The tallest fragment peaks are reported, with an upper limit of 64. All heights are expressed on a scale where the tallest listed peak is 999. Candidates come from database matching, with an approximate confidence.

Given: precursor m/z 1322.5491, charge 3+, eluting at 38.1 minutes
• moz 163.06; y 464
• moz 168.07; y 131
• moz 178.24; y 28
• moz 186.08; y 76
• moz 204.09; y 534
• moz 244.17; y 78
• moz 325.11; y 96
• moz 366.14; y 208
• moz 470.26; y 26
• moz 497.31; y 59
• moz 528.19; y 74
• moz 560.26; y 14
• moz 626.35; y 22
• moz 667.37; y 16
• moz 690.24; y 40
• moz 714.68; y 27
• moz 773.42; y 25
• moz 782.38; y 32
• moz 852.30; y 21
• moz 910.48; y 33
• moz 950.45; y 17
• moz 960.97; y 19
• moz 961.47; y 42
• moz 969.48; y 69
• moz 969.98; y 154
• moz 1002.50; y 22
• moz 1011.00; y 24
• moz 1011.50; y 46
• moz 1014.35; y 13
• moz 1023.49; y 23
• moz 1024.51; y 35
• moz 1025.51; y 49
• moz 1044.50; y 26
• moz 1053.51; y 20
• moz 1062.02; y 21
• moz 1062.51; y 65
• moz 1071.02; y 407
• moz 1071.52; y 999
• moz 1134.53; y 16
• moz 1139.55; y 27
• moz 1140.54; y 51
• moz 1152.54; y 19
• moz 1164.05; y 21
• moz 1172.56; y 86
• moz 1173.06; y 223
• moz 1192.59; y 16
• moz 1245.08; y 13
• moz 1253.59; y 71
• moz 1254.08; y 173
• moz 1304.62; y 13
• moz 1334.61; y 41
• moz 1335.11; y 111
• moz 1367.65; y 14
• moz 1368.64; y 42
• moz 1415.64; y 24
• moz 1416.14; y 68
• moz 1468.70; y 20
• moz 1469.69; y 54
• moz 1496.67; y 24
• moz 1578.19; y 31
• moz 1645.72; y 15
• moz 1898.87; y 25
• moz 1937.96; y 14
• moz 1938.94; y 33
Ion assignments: HexNAc-2H2O oxonium 168.07 | HexNAc-H2O oxonium 186.08 | HexNAc oxonium 204.09 | y2 244.17 | HexHexNAc oxonium 366.14 | b4 470.26 | y5 497.31 | Hex2HexNAc oxonium 528.19 | y6 626.35 | b6-NH3 667.37 | y7 773.42 | y8 910.48 | Y0^2 969.48 | Y0^2 13C 969.98 | Y1^2 1071.02 | Y1^2 13C 1071.52 | y10 1139.55 | Y2^2 1172.56 | Y2^2 13C 1173.06 | Y3^2 1253.59 | Y3^2 13C 1254.08 | Y4^2 1334.61 | Y4^2 13C 1335.11 | y12 1367.65 | Y5^2 1415.64 | Y5^2 13C 1416.14 | y13 1468.70 | y13 13C 1469.69 | Y0 1937.96
Best candidate: LEN(HexNAc2Hex10)LTLDDNHFEGPVPK picked at isotope +1
Estimated confidence: probable
PTMs: an N-glycan of composition HexNAc2Hex10 on N3; Elemental formula: C162H258N24O89; Calculated monoisotopic mass: 3963.6400 Da; Matched intensity: 72%; Backbone bonds with an ion: 8 of 16; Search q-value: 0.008; Observed mass: 3964.625 Da (M+1 peak)

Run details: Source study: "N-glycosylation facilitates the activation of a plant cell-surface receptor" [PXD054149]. The sample derives from Arabidopsis thaliana. Experimental condition: material: seedlings, MIK2-HA gel band; genotype: 35S::MIK2-HA overexpression; time: 2 weeks; medium: 1/2 MS plates; extract: anti-HA immunoprecipitation, in-gel trypsin digest. Proteins were cut into peptides with trypsin. For these measurements the instrument was Orbitrap Fusion Lumos and fragmentation was done by HCD.